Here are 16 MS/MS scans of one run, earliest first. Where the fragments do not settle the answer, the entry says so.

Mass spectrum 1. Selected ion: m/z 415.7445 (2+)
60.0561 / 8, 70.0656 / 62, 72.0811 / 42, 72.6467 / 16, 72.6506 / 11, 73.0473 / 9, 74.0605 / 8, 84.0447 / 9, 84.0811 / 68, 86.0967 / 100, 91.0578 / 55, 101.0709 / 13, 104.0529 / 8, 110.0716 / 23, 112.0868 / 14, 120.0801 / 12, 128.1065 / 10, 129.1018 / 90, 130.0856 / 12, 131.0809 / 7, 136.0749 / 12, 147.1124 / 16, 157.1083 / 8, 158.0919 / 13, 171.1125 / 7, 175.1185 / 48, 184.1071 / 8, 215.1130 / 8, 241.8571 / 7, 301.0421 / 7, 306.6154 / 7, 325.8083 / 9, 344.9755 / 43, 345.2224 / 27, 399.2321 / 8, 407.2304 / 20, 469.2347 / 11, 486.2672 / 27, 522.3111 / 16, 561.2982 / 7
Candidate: unidentified

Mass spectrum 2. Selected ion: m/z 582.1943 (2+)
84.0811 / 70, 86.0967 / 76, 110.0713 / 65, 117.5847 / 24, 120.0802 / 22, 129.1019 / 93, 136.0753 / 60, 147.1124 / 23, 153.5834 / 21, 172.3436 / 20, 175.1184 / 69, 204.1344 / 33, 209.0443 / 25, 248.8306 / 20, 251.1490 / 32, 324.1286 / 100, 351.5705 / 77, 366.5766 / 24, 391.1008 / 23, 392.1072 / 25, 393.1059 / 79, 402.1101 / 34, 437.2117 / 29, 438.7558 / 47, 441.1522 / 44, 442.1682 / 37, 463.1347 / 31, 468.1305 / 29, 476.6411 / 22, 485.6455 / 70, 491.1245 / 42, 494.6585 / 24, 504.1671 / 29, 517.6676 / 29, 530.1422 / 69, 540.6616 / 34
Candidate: no reliable match

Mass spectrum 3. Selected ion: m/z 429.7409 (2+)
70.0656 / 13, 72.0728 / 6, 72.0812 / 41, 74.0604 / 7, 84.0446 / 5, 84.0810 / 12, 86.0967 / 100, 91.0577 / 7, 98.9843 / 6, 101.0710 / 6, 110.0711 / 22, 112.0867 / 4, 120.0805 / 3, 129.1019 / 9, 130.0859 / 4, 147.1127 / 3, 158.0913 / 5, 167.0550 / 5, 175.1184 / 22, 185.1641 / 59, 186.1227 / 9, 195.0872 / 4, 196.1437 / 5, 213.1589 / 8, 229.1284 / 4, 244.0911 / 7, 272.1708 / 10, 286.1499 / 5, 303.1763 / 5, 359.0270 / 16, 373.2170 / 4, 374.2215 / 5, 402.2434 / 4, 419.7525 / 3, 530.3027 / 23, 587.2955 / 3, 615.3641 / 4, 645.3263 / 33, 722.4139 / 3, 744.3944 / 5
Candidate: [Acetyl]-AGKGQSLR [30%]
Ion assignments: 175.1184 [y1], 373.2170 [y7(2+)], 286.1499 [b6(2+)], 158.0913 [y1-NH3], 84.0446 [immonium Q-NH3], 84.0810 [immonium K-NH3], 86.0967 [immonium L/I], 101.0710 [immonium Q], 112.0867 [immonium R-NH3]

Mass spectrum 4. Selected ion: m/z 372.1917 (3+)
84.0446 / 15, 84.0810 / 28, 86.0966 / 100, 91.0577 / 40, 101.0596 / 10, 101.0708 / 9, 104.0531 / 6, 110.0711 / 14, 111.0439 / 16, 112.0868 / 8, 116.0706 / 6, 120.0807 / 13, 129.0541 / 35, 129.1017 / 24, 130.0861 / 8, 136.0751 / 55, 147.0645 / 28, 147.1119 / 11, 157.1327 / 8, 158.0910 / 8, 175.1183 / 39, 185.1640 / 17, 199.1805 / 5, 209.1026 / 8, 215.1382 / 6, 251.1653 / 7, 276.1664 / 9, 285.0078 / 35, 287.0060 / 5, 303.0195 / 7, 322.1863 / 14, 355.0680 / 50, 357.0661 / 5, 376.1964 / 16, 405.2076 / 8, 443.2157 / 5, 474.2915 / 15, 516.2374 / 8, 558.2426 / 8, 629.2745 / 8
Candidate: AHLPYQETR [75%]
Ion assignments: 175.1183 [y1], 276.1664 [y2], 405.2076 [y3], 209.1026 [b2], 322.1863 [b3], 158.0910 [y1-NH3], 516.2374 [y4-NH3], 84.0446 [immonium E-H2O], 86.0966 [immonium L/I], 101.0708 [immonium Q], 110.0711 [immonium H], 112.0868 [immonium R-NH3], 136.0751 [immonium Y]

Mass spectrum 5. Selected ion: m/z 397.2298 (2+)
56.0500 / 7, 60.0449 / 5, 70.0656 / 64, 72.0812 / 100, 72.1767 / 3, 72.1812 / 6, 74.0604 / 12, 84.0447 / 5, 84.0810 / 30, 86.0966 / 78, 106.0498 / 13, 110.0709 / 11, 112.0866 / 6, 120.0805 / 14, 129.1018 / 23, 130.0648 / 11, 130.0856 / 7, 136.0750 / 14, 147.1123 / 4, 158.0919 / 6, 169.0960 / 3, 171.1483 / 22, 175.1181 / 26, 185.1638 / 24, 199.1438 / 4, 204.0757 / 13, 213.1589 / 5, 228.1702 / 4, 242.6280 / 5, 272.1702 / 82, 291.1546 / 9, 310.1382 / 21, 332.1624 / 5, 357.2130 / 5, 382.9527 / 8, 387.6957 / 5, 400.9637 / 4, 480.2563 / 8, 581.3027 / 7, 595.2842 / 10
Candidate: IVPPDPR [40%]; LVPPDPR [10%]
Ion assignments under the best match: 175.1181 [y1], 272.1702 [y2], 242.6280 [y4(2+)], 581.3027 [y5], 291.1546 [y5(2+)], 213.1589 [b2], 158.0919 [y1-NH3], 185.1638 [a2], 310.1382 [int PPD], 70.0656 [immonium P], 72.0812 [immonium V], 86.0966 [immonium L/I], 112.0866 [immonium R-NH3]

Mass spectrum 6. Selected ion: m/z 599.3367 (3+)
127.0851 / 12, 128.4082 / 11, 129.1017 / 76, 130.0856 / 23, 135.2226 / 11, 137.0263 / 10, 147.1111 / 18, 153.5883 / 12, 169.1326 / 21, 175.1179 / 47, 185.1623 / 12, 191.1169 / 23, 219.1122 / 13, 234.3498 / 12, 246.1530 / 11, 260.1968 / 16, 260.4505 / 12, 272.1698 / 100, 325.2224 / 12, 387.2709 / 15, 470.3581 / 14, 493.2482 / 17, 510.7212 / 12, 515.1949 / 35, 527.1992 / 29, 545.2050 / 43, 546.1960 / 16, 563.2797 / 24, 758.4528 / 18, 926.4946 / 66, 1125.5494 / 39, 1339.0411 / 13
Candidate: no reliable match

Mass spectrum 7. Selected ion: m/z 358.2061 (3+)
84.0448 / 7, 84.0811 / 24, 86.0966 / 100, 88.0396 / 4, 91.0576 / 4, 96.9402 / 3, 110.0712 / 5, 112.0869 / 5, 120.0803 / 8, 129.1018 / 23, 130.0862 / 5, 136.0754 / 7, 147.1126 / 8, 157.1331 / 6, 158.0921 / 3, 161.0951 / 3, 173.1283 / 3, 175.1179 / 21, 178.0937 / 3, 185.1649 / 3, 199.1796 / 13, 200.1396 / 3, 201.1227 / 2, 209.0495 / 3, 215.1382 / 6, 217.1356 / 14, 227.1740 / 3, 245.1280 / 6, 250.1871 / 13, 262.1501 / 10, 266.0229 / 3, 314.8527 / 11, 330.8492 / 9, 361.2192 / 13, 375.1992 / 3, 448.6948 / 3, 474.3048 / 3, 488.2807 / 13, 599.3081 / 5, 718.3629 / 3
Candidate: KNAIGDIVSR [70%]
Ion assignments: 175.1179 [y1], 262.1501 [y2], 361.2192 [y3], 474.3048 [y4], 599.3081 [b6], 158.0921 [y1-NH3], 245.1280 [y2-NH3], 84.0811 [immonium K-NH3], 86.0966 [immonium L/I], 88.0396 [immonium D], 112.0869 [immonium R-NH3]

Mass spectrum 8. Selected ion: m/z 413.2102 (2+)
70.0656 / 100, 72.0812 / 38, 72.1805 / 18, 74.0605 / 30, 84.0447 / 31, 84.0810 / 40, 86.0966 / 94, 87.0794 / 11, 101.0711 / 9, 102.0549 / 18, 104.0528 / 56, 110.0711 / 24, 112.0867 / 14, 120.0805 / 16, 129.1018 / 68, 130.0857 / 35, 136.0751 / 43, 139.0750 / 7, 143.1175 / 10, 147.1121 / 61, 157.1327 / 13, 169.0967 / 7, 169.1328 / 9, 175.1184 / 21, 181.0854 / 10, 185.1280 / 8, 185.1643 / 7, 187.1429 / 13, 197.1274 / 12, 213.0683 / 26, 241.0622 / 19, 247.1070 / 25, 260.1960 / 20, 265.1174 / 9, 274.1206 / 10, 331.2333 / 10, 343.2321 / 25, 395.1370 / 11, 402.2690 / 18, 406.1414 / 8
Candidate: EYMAALK [75%]
Ion assignments: 147.1121 [y1], 260.1960 [y2], 331.2333 [y3], 402.2690 [y4], 129.1018 [y1-H2O], 130.0857 [y1-NH3], 406.1414 [b3-H2O], 102.0549 [a1], 265.1174 [a2], 274.1206 [int MAA], 84.0447 [immonium E-H2O], 84.0810 [immonium K-NH3], 86.0966 [immonium L/I], 104.0528 [immonium M], 136.0751 [immonium Y]

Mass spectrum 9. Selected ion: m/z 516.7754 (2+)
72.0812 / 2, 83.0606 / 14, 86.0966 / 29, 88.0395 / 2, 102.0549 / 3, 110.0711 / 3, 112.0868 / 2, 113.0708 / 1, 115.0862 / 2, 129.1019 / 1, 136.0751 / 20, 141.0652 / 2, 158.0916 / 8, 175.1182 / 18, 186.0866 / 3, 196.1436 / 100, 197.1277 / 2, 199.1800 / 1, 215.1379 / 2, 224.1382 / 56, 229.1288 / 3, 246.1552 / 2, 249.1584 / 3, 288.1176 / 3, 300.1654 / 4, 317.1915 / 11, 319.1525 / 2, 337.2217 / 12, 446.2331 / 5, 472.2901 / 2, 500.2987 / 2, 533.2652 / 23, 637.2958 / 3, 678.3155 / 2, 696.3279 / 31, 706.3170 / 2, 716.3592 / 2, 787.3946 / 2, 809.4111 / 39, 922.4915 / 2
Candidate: SRQGMRAAR [60%]
Ion assignments: 175.1182 [y1], 246.1552 [y2], 317.1915 [y3], 716.3592 [b6], 787.3946 [b7], 158.0916 [y1-NH3], 229.1288 [y2-NH3], 300.1654 [y3-NH3], 112.0868 [immonium R-NH3]

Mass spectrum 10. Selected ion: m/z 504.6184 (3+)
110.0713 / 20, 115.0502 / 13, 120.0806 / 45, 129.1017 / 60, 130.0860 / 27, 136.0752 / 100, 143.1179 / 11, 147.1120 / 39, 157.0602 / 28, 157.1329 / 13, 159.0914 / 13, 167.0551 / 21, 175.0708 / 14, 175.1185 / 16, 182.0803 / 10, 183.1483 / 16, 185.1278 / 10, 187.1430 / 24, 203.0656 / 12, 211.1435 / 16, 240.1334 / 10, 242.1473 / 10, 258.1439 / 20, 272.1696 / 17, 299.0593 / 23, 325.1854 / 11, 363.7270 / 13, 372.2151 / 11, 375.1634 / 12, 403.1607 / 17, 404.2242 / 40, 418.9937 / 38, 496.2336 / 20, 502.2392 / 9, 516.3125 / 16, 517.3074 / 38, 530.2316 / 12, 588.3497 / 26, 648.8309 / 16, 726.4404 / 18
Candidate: LNEKEATPLLQQK [55%]
Ion assignments: 147.1120 [y1], 516.3125 [y4], 726.4404 [y6], 363.7270 [y6(2+)], 129.1017 [y1-H2O], 130.0860 [y1-NH3], 258.1439 [y2-NH3]

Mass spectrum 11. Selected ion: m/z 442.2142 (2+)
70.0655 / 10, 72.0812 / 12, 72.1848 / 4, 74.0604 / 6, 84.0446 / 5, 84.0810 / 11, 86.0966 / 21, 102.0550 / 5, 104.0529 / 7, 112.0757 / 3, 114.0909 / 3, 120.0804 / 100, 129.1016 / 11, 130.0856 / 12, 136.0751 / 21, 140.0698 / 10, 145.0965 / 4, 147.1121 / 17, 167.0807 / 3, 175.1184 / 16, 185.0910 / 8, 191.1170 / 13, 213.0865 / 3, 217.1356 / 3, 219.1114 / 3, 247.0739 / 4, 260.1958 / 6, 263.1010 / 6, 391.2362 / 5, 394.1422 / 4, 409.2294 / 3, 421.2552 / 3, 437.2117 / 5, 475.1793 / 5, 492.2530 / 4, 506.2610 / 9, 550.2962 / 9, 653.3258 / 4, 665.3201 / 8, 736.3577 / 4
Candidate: ETFDMIK [90%]
Ion assignments: 147.1121 [y1], 260.1958 [y2], 391.2362 [y3], 506.2610 [y4], 653.3258 [y5], 129.1016 [y1-H2O], 130.0856 [y1-NH3], 736.3577 [y6-H2O], 213.0865 [b2-H2O], 475.1793 [b4-H2O], 102.0550 [a1], 247.0739 [int DM], 263.1010 [int FD], 394.1422 [int FDM], 74.0604 [immonium T], 84.0446 [immonium E-H2O], 84.0810 [immonium K-NH3], 86.0966 [immonium L/I], 104.0529 [immonium M], 120.0804 [immonium F]

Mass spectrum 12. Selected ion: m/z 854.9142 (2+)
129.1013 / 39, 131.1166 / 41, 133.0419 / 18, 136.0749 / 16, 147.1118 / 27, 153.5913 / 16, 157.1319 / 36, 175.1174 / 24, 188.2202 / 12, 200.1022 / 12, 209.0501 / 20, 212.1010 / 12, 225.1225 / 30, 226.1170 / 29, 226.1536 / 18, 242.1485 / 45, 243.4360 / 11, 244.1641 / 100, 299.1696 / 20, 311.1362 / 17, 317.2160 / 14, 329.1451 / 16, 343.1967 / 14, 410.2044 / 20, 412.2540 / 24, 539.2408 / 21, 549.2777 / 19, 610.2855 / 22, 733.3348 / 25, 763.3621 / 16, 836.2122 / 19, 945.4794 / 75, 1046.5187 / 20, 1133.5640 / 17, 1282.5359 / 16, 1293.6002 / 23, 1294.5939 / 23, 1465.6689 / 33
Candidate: none found

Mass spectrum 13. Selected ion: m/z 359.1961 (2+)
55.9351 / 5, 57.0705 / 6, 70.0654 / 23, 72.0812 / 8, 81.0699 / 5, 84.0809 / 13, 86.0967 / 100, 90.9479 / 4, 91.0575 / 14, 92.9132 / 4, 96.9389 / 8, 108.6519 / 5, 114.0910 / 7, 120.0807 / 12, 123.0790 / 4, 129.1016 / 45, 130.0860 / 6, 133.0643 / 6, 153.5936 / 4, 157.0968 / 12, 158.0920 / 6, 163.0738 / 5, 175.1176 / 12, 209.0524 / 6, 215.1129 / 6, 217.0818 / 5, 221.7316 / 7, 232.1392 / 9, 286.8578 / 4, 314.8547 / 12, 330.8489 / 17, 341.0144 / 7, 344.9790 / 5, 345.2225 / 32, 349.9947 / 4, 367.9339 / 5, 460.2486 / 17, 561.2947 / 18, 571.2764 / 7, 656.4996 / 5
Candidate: none found

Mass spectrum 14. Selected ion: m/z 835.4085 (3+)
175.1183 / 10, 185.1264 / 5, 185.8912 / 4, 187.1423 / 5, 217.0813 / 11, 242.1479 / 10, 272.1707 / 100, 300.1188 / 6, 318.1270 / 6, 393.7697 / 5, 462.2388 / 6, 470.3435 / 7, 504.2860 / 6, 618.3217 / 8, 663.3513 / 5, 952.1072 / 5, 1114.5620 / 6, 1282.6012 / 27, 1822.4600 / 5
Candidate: no reliable match

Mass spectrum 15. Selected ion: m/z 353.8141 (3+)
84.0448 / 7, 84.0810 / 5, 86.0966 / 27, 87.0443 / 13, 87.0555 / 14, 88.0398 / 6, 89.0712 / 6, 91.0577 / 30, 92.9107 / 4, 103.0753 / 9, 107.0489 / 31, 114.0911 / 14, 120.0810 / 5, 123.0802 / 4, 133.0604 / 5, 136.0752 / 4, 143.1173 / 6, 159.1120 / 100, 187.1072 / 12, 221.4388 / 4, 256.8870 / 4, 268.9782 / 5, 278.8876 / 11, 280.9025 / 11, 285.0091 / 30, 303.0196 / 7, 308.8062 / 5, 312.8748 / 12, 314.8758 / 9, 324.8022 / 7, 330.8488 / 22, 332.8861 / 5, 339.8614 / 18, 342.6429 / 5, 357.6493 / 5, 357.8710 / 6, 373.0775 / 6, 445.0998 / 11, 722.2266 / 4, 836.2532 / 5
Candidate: unknown

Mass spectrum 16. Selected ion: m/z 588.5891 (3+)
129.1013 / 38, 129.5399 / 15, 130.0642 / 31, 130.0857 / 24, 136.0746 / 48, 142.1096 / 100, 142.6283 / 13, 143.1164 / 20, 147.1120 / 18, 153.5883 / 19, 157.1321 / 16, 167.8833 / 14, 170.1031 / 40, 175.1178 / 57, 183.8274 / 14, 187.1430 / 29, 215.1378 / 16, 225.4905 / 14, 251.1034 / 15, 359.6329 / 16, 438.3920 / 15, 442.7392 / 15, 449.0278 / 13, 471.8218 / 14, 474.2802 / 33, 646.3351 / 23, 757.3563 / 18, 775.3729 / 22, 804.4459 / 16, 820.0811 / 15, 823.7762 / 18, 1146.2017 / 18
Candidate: no confident match

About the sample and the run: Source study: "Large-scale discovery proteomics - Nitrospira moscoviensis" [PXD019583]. Sample species: Nitrospira moscoviensis. Sample details: run type: fraction series; strain: M-1; genome: NZ_CP011801.1; material: cells; medium: NOB mineral salts medium with nitrite; setting: membrane bioreactor, steady state; extract: soluble protein fraction, high pH reversed-phase fractionated; fraction: high pH fraction 3. Enzyme: trypsin. MS used: Q Exactive.